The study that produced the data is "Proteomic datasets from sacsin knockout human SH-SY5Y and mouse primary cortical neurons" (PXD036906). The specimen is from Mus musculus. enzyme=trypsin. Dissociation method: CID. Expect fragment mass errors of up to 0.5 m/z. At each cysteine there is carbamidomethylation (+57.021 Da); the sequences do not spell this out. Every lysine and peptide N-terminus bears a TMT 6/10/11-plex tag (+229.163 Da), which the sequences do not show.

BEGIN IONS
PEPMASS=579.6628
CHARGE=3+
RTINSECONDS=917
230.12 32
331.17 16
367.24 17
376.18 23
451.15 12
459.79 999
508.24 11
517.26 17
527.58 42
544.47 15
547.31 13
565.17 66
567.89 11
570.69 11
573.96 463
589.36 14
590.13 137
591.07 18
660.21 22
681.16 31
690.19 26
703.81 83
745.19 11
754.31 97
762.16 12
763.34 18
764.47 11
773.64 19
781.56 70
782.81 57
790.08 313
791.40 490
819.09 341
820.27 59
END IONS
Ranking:
1. TSGDNDGQKK - 99%
Theoretical neutral mass: 1735.9673 Da; Intensity explained: 50%; Neutral mass: 1735.967 Da; Residues whose order the peaks leave open: G3-D4, N5-D6, G7-K9
Assignments: 459.79 is y4++; 819.09 is b6; 590.13 is b4; 703.81 is y9++; 565.17 is y6-H2O++; 820.27 is b6 isotope; 681.16 is b9++; 376.18 is y1; 660.21 is y8++; 591.07 is b4 isotope